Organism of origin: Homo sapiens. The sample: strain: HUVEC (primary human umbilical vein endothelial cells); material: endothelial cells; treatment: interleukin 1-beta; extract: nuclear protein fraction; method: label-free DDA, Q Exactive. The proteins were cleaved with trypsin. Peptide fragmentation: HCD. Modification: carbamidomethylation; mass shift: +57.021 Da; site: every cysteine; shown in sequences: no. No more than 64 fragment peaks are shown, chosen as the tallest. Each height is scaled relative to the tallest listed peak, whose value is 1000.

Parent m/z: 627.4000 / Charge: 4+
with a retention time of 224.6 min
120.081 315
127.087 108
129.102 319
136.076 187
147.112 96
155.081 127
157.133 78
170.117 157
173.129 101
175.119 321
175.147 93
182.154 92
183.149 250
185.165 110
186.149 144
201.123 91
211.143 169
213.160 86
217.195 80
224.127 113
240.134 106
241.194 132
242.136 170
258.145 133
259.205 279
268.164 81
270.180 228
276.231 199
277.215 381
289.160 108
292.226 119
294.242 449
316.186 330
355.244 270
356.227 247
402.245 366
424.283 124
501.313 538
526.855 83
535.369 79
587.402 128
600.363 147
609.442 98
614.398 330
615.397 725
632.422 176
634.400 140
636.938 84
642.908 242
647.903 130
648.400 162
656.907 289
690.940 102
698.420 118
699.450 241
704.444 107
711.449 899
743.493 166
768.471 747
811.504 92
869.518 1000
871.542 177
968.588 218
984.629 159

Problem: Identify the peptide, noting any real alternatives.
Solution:
1. RVVFLKQLASGLLLVTGPLVLNR - 90%

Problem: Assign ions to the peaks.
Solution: 120.081 [b2-NH3++], 127.087 [internal GP-CO], 155.081 [internal GP], 173.129 [internal VT-CO], 175.119 [y1], 183.149 [internal PL-CO], 185.165 [internal LV-CO], 201.123 [internal VT], 211.143 [internal PL], 213.160 [internal LV], 240.134 [internal SGL-H2O], 258.145 [internal SGL], 268.164 [internal GPL], 289.160 [y2], 355.244 [b3], 356.227 [y6++], 402.245 [y3], 501.313 [y4], 587.402 [a5], 600.363 [b11++], 614.398 [y5], 615.397 [b5], 647.903 [b12-H2O++], 648.400 [b12-NH3++], 656.907 [b12++], 704.444 [b13-H2O++], 711.449 [y6], 743.493 [b6], 768.471 [y7], 869.518 [y8], 871.542 [b7], 968.588 [y9], 984.629 [b8]

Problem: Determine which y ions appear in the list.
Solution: y1, y2, y3, y4, y5, y6, y7, y8 and y9.